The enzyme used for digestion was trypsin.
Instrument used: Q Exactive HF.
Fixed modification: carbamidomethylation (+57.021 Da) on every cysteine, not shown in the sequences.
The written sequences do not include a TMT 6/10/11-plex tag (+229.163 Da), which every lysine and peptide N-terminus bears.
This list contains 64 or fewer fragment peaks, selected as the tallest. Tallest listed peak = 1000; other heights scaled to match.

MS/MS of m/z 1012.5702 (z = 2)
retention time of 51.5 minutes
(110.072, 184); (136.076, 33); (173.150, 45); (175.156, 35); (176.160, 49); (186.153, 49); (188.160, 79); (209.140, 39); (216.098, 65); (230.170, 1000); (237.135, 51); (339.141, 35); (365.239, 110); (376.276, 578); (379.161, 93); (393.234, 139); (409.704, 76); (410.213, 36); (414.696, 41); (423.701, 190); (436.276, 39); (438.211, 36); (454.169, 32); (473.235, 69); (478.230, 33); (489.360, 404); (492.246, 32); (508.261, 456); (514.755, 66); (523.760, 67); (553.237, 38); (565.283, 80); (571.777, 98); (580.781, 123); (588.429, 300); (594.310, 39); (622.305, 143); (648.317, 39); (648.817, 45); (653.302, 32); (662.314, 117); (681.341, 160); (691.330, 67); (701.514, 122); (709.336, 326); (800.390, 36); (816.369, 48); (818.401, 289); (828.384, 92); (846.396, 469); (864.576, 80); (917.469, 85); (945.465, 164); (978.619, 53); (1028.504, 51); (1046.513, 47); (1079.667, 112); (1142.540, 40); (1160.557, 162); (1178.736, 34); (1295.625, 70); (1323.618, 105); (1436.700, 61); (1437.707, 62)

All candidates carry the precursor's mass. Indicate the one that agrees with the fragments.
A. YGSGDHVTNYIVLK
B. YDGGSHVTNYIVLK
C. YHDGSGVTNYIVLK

It's B: YDGGSHVTNYIVLK.

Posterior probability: 0.99
Peak assignments: Imm-H = 110.07; Imm-Y = 136.08; int. HV-CO = 209.14; int. TN = 216.10; cleaved tag = 230.17; int. HV = 237.14; int. GGSH = 339.14; a1 = 365.24; y1 = 376.28; int. TNY = 379.16; b1 = 393.23; b7++ = 473.24; int. VTNY = 478.23; y2 = 489.36; int. TNYI = 492.25; b2 = 508.26; b8-H2O++ = 514.76; b8++ = 523.76; b3 = 565.28; b9-H2O++ = 571.78; b9++ = 580.78; y3 = 588.43; a4 = 594.31; b4 = 622.31; b10-H2O++ = 653.30; b10++ = 662.31; a5 = 681.34; b5-H2O = 691.33; y4 = 701.51; b5 = 709.34; a6 = 818.40; b6-H2O = 828.38; b6 = 846.40; y5 = 864.58; a7 = 917.47; b7 = 945.47; y6 = 978.62; b8-H2O = 1028.50; b8 = 1046.51; y7 = 1079.67; b9-H2O = 1142.54; b9 = 1160.56; y8 = 1178.74; a10 = 1295.63; b10 = 1323.62; b11 = 1436.70; b11 M+1 = 1437.71